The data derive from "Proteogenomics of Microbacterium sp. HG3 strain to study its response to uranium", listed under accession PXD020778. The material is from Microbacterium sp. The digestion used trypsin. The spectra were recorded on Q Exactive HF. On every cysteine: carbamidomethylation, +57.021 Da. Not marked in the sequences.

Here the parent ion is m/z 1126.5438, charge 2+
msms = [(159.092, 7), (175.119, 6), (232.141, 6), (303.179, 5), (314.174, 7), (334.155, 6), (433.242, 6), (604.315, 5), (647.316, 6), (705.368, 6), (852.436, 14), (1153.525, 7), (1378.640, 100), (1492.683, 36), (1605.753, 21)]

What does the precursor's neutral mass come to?
It comes to 2251.073 Da, via (m/z − 1.00728) × 2.

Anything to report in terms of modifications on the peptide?
No modifications to list.

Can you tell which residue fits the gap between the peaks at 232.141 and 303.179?
The gap is 71.038, which matches alanine (A), residue mass 71.037.

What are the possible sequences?
LAEFWLNPQGEDFTGPFAGR (99%)

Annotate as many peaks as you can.
* 159.092 = immonium W
* 175.119 = y(1)
* 232.141 = y(2)
* 303.179 = y(3)
* 314.174 = b(3)
* 334.155 = internal-FW
* 604.315 = y(6)
* 647.316 = b(5)
* 705.368 = y(7)
* 852.436 = y(8)
* 1153.525 = y(11)
* 1378.640 = y(13)
* 1492.683 = y(14)
* 1605.753 = y(15)

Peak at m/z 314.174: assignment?
Ion: b(3). m/z: 314.174. Corresponds to the first 3 residues (LAE), charge 1+.

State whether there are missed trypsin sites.
None.

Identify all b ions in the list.
b3 and b5.